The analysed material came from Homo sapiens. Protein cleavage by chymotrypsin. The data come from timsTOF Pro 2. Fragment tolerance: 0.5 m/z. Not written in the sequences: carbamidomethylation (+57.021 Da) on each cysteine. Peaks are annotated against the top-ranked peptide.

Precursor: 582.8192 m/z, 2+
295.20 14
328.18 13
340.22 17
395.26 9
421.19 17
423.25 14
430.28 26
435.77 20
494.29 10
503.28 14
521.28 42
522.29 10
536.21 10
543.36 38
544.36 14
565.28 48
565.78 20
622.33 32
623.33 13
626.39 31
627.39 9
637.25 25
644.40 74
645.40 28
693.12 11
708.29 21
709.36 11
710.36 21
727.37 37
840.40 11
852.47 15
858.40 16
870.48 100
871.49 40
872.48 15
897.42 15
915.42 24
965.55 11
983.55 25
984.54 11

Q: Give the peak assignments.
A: 295.20: y2 +LY, 521.28: y4 +PE, 622.33: y5 +T, 430.28: b4, 543.36: b5 +L, 644.40: b6 +T, 870.48: b8 +PE, 435.77: b8^2+, 983.55: b9 +L, 503.28: y4-H2O, 626.39: b6-H2O, 852.47: b8-H2O, 965.55: b9-H2O, 522.29: y4 M+1, 544.36: b5 M+1, 623.33: y5 M+1, 645.40: b6 M+1, 871.49: b8 M+1, 984.54: b9 M+1

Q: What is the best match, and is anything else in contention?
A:
1. MAKVLTPELY: high, 99%

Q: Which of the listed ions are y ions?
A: y2, y4 and y5.

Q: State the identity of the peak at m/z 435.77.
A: m/z 435.77 = b8^2+; the first 8 residues (MAKVLTPE), charge 2+.

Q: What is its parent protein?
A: Creatine kinase B-type (CKB, P12277), residues 30 to 39.